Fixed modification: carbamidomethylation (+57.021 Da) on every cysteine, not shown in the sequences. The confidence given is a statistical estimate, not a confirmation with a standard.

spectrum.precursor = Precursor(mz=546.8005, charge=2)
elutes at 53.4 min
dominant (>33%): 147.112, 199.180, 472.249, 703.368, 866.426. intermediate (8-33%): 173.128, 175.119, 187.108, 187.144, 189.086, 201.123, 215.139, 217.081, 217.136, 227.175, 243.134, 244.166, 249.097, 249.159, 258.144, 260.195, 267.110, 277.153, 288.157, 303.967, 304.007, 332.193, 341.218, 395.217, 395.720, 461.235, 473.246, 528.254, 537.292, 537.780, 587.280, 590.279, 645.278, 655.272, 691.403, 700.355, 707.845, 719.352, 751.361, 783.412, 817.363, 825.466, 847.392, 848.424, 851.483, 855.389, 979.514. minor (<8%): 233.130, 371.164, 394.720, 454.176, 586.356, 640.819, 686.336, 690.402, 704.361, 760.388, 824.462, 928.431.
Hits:
* LLYLEEGQK [0.99]
Mods: none
Theoretical neutral mass: 1091.5863 Da
Error: +0.2 ppm
Neutral mass: 1091.586 Da
Identified fragments:
  147.112 y1
  332.193 y3
  461.235 y4
  590.279 y5
  703.368 y6
  866.426 y7
  979.514 y8
  227.175 b2
  258.144 y2-NH3
  686.336 y6-NH3
  848.424 y7-H2O
  199.180 a2

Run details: Sample from Bos taurus. Sample details: material: testes parenchyma. Digested with trypsin. Data were collected with HCD fragmentation on Q Exactive.